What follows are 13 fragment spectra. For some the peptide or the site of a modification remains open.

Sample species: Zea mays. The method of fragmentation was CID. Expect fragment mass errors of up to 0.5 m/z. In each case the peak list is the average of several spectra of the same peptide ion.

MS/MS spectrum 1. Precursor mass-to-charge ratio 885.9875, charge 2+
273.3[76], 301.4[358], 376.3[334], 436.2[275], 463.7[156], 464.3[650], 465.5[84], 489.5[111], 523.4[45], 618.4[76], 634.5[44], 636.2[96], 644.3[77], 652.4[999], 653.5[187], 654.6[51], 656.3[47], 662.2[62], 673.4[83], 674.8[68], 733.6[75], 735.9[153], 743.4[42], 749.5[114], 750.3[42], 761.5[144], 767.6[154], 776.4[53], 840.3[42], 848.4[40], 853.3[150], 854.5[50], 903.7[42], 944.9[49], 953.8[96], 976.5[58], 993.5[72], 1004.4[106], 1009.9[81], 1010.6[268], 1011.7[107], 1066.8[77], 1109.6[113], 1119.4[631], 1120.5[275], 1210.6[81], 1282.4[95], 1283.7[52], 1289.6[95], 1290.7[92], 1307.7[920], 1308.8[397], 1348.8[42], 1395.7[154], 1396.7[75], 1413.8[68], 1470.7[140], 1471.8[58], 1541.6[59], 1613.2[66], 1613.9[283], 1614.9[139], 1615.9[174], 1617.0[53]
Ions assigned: 376.3 y_1 +K[TMT6plex]; 489.5 y_2 +L; 652.4 y_3 +Y; 767.6 y_4 +D; 1010.6 y_6 +NE; 1109.6 y_7 +V; 1210.6 y_8 +T; 1307.7 y_9 +P; 1470.7 y_10 +Y; 735.9 y_10++; 301.4 b_1 +[TMT6plex]-A; 464.3 b_2 +Y; 761.5 b_5 +PTV; 1004.4 b_7 +NE; 1119.4 b_8 +D; 1282.4 b_9 +Y; 1395.7 b_10 +L; 749.5 y_4-H2O; 993.5 y_6-NH3; 1289.6 y_9-H2O; 644.3 b_4-H2O; 743.4 b_5-H2O; 273.3 a_1; 436.2 a_2; 976.5 a_7; 465.5 b_2 13C; 653.5 y_3 13C; 1011.7 y_6 13C; 1120.5 b_8 13C; 1290.7 y_9-H2O 13C; 1308.8 y_9 13C; 1396.7 b_10 13C; 1471.8 y_10 13C
Assignment: [TMT6plex]-AYPTVNEDYLK[TMT6plex]
Probability: 99%
Chemical formula: C76[13C]8H129N15[15N]2O24
Calculated mass: 1769.9605 Da
Residues the ladder does not order: N6-E7

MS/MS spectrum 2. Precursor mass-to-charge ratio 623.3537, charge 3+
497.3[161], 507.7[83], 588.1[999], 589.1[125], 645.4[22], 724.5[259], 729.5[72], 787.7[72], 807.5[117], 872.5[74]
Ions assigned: 645.4 y_10-H2O++; 872.5 b_6-NH3
Assignment: [TMT6plex]-AIM[Oxidation]INTPHNPTGK[TMT6plex]
Probability: 60%

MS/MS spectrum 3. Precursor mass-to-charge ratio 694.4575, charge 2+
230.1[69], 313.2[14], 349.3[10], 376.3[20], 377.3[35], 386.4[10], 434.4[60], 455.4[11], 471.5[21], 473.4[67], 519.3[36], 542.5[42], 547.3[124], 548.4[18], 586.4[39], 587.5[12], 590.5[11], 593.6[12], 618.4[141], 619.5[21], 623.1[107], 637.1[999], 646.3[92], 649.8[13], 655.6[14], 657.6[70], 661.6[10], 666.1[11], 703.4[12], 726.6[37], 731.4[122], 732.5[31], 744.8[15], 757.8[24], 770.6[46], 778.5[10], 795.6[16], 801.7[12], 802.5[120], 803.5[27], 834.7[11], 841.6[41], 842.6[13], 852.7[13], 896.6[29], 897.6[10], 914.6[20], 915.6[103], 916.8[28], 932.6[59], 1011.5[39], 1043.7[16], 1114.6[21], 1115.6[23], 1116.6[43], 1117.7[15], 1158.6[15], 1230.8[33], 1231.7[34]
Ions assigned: 473.4 y_2 +K[TMT6plex]P; 586.4 y_3 +L; 657.6 y_4 +A; 770.6 y_5 +L; 841.6 y_6 +A; 1011.5 y_8 +GL; 377.3 b_1 +[TMT6plex]-F; 434.4 b_2 +G; 547.3 b_3 +L; 618.4 b_4 +A; 731.4 b_5 +L; 802.5 b_6 +A; 915.6 b_7 +L; 637.1 b_8++ +K[TMT6plex]; 519.3 a_3; 548.4 b_3 13C; 587.5 y_3 13C; 619.5 b_4 13C; 732.5 b_5 13C; 803.5 b_6 13C; 842.6 y_6 13C; 916.8 b_7 13C
Assignment: [TMT6plex]-FGLALALK[TMT6plex]P
Probability: 99%
Chemical formula: C62[13C]8H116N12[15N]2O14
Calculated mass: 1386.9005 Da
Residues the ladder does not order: none

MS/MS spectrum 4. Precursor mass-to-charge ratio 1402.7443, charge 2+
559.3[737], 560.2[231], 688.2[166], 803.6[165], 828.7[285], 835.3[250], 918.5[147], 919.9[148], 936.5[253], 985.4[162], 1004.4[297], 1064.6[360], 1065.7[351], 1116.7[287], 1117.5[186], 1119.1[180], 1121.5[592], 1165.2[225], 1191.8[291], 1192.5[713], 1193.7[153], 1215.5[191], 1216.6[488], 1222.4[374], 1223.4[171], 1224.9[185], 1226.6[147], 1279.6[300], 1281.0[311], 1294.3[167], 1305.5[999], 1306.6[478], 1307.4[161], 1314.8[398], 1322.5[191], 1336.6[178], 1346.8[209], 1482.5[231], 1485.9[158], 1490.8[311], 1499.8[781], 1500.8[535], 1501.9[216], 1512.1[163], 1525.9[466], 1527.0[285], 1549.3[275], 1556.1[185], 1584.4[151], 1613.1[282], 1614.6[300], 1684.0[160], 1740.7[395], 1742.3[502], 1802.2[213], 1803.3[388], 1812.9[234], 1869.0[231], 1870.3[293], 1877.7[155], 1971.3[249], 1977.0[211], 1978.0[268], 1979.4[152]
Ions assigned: 828.7 y_8; 1215.5 y_11 +C[Carbamidomethyl]QV; 1314.8 y_12 +V; 1499.8 y_14 +GQ; 1613.1 y_15 +I; 1684.0 y_16 +A; 1740.7 y_17 +G; 1869.0 y_19 +GA; 985.4 y_20++ +T; 559.3 b_3 +[TMT6plex]-ITD; 688.2 b_4 +E; 835.3 b_5 +F; 936.5 b_6 +T; 1064.6 b_8 +GA; 1121.5 b_9 +G; 1192.5 b_10 +A; 1305.5 b_11 +I; 1490.8 b_13 +GQ; 1877.7 b_16 +VC[Carbamidomethyl]Q; 1977.0 b_17 +V; 918.5 b_6-H2O; 560.2 b_3 13C; 1306.6 b_11 13C; 1500.8 y_14 13C; 1978.0 b_17 13C
Assignment: [TMT6plex]-ITDEFTGAGAIGQVC[Carbamidomethyl]QVIGAVVDVR
Probability: 98%
Chemical formula: C119[13C]4H203N32[15N]O39S
Calculated mass: 2803.4741 Da
Species: Zea mays
Residues the ladder does not order: I1-D3, G7-A8, G12-Q13, C15-Q16, I18-R25

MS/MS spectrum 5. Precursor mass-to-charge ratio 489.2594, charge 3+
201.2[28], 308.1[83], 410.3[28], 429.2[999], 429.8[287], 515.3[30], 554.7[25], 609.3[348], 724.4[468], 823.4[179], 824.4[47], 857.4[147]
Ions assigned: 609.3 y_5; 724.4 y_6 +D; 823.4 y_7 +V; 857.4 b_5; 429.2 b_5++; 824.4 y_7 13C
Assignment: [TMT6plex]-HFEVDLSSFR
Probability: 90%
Chemical formula: C64[13C]4H101N16[15N]O19
Calculated mass: 1464.7564 Da
Residues the ladder does not order: H1-E3, L6-R10

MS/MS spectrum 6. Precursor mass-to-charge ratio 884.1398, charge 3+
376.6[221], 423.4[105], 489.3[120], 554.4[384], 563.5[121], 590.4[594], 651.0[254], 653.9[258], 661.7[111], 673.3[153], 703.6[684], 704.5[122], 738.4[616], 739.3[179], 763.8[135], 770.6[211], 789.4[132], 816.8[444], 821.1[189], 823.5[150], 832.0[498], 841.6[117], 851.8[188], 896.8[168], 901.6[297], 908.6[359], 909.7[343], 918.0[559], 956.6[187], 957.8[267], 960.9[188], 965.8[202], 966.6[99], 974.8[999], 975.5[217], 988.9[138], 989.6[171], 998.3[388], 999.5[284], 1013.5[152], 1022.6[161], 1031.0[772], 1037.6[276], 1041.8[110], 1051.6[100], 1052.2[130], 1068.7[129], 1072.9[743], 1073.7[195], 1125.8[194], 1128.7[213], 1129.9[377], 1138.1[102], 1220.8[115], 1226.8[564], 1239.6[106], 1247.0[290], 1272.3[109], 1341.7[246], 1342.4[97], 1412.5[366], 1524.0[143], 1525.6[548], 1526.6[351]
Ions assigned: 489.3 y_2 +LK[TMT6plex]; 590.4 y_3 +T; 703.6 y_4 +L; 816.8 y_5 +I; 988.9 y_7 +TA; 1125.8 y_8 +H; 563.5 y_8++; 770.6 y_12++; 1129.9 y_18++; 738.4 b_4; 998.3 b_6 +ME; 1226.8 b_8 +LD; 1341.7 b_9 +D; 1412.5 b_10 +A; 1525.6 b_11 +I; 763.8 b_11++; 832.0 b_12++ +H; 918.0 b_14++ +TA; 974.8 b_15++ +I; 1031.0 b_16++ +L; 1138.1 b_18++ +TL; 965.8 b_15-H2O++; 704.5 y_4 13C; 739.3 b_4 13C; 999.5 b_6 13C; 1526.6 b_11 13C
Assignment: [TMT6plex]-YTEDMELDDAIHTAILTLK[TMT6plex]
Probability: 99%
Chemical formula: C112[13C]8H194N24[15N]2O38S
Calculated mass: 2649.3977 Da
Residues the ladder does not order: T2-D4, M5-E6, T13-A14

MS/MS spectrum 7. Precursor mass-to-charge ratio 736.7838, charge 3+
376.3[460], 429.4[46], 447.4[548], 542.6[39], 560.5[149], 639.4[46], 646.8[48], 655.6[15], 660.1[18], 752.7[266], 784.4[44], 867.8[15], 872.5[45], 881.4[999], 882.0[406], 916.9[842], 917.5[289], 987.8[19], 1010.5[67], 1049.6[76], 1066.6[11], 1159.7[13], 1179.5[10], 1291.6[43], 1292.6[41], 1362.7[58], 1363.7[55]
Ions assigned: 376.3 y_1 +K[TMT6plex]; 447.4 y_2 +A; 560.5 y_3 +I; 1159.7 y_9; 639.4 b_5; 752.7 b_6 +L; 1049.6 b_9 +PTV; 646.8 b_12++ +ATA; 881.4 b_16++; 429.4 y_2-H2O; 542.6 y_3-H2O; 872.5 b_16-H2O++; 916.9 y_6 or b_17++
Assignment: [TMT6plex]-GAIPALPTVATAQDLIAK[TMT6plex]
Probability: 90%
Chemical formula: C95[13C]8H176N22[15N]2O28
Calculated mass: 2207.3295 Da
Species: Zea mays
Residues the ladder does not order: G1-A5, P7-V9, A10-A12, Q13-L15

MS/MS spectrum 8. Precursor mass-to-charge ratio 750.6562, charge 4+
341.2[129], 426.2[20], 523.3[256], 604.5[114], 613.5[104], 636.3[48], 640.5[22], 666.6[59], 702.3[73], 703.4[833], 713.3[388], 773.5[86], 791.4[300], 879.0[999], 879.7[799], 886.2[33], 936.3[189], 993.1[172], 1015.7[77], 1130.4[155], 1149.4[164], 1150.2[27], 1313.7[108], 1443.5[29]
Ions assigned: 879.0 y_12++; 993.1 y_14++ +DL; 604.5 b_3 +[TMT6plex]-FNI; 703.4 b_4 +V; 1015.7 b_8; 1130.4 b_9 +D; 1443.5 b_12 +LSI; 773.5 b_5-NH3; 1313.7 b_11-NH3; 713.3 b_12-H2O++; 1149.4 y_7 or y_18++
Assignment: [TMT6plex]-FNIVSPGADLSIYFPYTESHK[TMT6plex]R
Probability: 90%
Chemical formula: C134[13C]8H213N31[15N]2O38
Calculated mass: 2998.5958 Da
Species: Zea mays
Residues the ladder does not order: F1-I3, S5-A8, S11-I12, Y13-R22

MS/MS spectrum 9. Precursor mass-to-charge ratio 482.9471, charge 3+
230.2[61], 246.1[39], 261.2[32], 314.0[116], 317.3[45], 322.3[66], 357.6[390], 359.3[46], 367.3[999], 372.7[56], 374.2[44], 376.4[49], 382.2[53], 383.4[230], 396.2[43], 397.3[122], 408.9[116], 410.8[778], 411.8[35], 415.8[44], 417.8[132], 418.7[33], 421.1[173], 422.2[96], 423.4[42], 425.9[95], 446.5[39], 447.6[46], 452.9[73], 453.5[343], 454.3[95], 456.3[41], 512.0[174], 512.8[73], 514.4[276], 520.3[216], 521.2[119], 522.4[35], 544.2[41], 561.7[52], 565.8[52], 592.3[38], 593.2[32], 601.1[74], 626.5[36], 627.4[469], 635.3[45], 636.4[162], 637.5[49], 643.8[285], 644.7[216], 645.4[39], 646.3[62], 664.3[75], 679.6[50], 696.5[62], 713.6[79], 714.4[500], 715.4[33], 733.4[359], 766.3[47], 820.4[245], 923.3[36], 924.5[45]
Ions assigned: 246.1 y_2 +AR; 317.3 y_3 +A; 636.4 y_6 +YGV; 733.4 y_7 +P; 367.3 y_7++; 820.4 y_8 +S; 410.8 y_8++; 514.4 b_3 +[TMT6plex]-VNA; 627.4 b_4 +I; 714.4 b_5 +S; 565.8 b_9++; 456.3 y_5-NH3; 397.3 b_6-H2O++; 637.5 y_6 13C; 715.4 b_5 13C
Assignment: [TMT6plex]-VNAISPYGVAAR
Probability: 99%
Chemical formula: C62[13C]4H108N17[15N]O18
Calculated mass: 1445.8194 Da
Residues the ladder does not order: V1-A3, Y7-V9, A11-R12

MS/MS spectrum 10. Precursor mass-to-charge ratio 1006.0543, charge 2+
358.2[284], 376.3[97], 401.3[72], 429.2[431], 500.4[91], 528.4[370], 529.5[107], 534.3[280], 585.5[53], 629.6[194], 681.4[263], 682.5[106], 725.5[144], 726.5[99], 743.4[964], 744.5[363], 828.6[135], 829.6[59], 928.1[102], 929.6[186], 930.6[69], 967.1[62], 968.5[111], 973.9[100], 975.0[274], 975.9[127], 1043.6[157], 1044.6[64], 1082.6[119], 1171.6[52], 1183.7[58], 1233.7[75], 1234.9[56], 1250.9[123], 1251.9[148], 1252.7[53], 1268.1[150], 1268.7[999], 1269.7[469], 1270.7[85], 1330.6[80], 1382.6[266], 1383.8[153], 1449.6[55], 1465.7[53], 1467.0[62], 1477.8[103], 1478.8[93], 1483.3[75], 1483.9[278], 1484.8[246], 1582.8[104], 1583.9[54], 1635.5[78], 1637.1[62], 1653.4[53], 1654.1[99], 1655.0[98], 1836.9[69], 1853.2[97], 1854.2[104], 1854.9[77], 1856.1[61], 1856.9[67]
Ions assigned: 376.3 y_1 +K[TMT6plex]; 534.3 y_3 +GT; 681.4 y_4 +F; 828.6 y_5 +F; 929.6 y_6 +T; 1043.6 y_7 +N; 1171.6 y_8 +Q; 1268.7 y_9 +P; 1382.6 y_10 +N; 1483.9 y_11 +T; 1582.8 y_12 +V; 1654.1 y_13 +A; 358.2 b_1 +[TMT6plex]-Q; 429.2 b_2 +A; 528.4 b_3 +V; 629.6 b_4 +T; 743.4 b_5 +N; 968.5 b_7 +PQ; 1082.6 b_8 +N; 1183.7 b_9 +T; 1330.6 b_10 +F; 1477.8 b_11 +F; 1465.7 y_11-H2O; 725.5 b_5-H2O; 401.3 a_2; 500.4 a_3; 529.5 b_3 13C; 682.5 y_4 13C; 744.5 b_5 13C; 829.6 y_5 13C; 930.6 y_6 13C; 1044.6 y_7 13C; 1269.7 y_9 13C; 1383.8 y_10 13C; 1478.8 b_11 13C; 1484.8 y_11 13C; 1583.9 y_12 13C; 1655.0 y_13 13C
Assignment: [TMT6plex]-QAVTNPQNTFFGTK[TMT6plex]
Probability: 99%
Chemical formula: C85[13C]8H145N21[15N]2O26
Calculated mass: 2010.0940 Da
Residues the ladder does not order: G12-T13

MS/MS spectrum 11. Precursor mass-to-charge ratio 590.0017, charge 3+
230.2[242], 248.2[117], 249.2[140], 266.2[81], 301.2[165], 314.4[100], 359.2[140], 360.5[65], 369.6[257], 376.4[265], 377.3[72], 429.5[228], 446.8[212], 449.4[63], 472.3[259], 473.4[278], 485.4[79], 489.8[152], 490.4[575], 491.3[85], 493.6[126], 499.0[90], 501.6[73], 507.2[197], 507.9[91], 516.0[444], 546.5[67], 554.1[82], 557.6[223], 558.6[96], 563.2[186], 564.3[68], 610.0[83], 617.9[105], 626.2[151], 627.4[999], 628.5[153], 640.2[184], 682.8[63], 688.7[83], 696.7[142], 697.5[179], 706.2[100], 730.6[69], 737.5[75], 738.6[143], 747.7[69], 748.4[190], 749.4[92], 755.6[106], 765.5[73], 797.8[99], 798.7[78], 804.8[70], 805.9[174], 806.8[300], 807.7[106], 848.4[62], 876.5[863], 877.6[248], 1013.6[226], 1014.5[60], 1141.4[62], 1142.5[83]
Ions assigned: 376.4 y_1 +K[TMT6plex]; 490.4 y_2 +N; 627.4 y_3 +H; 314.4 y_3++; 446.8 y_5++ +HQ; 359.2 b_1 +[TMT6plex]-E; 472.3 b_2 +L; 748.4 b_4 +LY; 876.5 b_5 +Q; 1013.6 b_6 +H; 507.2 b_6++; 737.5 y_4-H2O; 377.3 y_1 13C; 491.3 y_2 13C; 628.5 y_3 13C; 749.4 b_4 13C; 877.6 b_5 13C; 1014.5 b_6 13C
Assignment: [TMT6plex]-ELLYQHQHNK[TMT6plex]
Probability: 99%
Chemical formula: C74[13C]8H128N20[15N]2O21
Calculated mass: 1766.9833 Da
Residues the ladder does not order: L3-Y4

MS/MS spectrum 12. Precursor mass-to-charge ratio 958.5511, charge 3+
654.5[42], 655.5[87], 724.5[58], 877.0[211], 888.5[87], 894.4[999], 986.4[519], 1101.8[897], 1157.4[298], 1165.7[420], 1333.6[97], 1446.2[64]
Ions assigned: 1333.6 b_10; 894.4 b_14++; 986.4 b_16++ +LA; 1101.8 b_18++ +ET; 1165.7 b_19++ +Q; 654.5 y_4-H2O; 655.5 y_4-NH3
Assignment: [TMT6plex]-TVVSQYGQQILDLLLAETQPAK[TMT6plex]
Probability: 60%

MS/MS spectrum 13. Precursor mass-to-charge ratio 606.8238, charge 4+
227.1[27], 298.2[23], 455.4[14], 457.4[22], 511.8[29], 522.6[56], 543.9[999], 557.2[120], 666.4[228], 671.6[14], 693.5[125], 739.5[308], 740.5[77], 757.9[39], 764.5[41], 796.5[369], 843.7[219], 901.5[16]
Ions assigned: 764.5 y_8; 901.5 y_9 +H; 522.6 y_11++ +AA; 666.4 y_14++ +NSS; 543.9 y_17+++ +PEA; 843.7 y_18++ +G; 739.5 b_4; 796.5 b_5 +G; 693.5 y_7 or y_15-NH3++; 740.5 b_4 13C
Assignment: [TMT6plex]-ILPWGPEANSSAAHAGGPHAVR
Probability: 90%
Chemical formula: C105[13C]4H167N32[15N]O30
Calculated mass: 2423.2661 Da
Residues the ladder does not order: I1-W4, P6-A8, N9-S11, A15-R22